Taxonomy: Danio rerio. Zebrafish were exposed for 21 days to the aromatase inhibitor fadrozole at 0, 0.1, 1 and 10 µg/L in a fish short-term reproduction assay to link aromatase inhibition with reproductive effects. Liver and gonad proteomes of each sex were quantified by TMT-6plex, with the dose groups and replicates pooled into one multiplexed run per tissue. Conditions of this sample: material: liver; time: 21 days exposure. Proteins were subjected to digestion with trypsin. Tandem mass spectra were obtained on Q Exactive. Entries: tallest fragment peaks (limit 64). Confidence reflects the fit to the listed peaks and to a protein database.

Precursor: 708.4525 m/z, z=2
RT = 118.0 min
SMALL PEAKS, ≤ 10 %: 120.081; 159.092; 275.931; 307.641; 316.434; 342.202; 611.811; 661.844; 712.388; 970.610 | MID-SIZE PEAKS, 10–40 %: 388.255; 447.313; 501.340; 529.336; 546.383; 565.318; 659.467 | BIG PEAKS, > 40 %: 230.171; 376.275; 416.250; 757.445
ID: [TMT6plex]-WIIDLVAK[TMT6plex]
Probability: 99%
Mods: a TMT 6/10/11-plex tag on the N-terminus and a TMT 6/10/11-plex tag on K8 | Formula: C63[13C]8H116N12[15N]2O15 | Monoisotopic mass: 1414.8954 Da | Mass error: -3.5 ppm | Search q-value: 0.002 | Protein match: Uncharacterized protein ces2b (ces2b, A0A8M9PZ17) | Position in protein: 1434-1441 | Species: Danio rerio | Neutral mass: 1414.890 Da
Fragment assignments: {"whole tag": 230.171, "b1": 416.250, "b4": 757.445, "y1": 376.275, "y2": 447.313, "b2": 529.336, "a1": 388.255, "y4": 659.467, "a2": 501.340, "y3": 546.383, "immonium W": 159.092, "internal IID": 342.202}